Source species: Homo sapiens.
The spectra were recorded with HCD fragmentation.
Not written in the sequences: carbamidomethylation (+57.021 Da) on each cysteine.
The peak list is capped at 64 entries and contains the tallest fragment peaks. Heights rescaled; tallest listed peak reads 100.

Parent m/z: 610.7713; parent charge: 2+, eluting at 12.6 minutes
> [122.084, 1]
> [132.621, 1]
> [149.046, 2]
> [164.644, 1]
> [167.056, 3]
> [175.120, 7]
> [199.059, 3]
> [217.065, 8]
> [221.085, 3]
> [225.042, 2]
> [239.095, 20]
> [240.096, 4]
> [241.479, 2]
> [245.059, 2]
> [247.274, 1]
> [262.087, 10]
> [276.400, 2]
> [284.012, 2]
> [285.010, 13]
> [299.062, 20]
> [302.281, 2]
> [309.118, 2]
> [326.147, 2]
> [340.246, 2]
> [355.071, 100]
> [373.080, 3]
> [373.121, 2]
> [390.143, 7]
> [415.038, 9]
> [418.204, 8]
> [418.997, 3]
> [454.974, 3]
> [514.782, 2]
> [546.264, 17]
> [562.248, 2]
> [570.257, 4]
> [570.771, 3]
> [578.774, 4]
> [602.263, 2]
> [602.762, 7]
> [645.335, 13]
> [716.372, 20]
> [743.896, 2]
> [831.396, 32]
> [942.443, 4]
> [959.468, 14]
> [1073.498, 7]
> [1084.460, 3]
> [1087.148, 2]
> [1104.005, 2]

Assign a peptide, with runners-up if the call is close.
M[Oxidation]NQDAVQNER
Confidence: high

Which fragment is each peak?
y1+	175.120
b2-NH3+	245.059
b2+	262.087
b3-CH4SO+	326.147
b3-NH3+	373.121
b3+	390.143
y3+	418.204
y4+	546.264
prec-CH4SO++	578.774
prec-NH3++	602.263
y5+	645.335
y6+	716.372
y7+	831.396
y8-NH3+	942.443
y8+	959.468
y9+	1073.498

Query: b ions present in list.
b2 and b3.

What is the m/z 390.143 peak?
That's b3+ at m/z 390.143, in other words the first 3 residues (MNQ), charge 1+.

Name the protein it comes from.
Photoreceptor-specific nuclear receptor (NR2E3, Q9Y5X4), residues 113 to 122.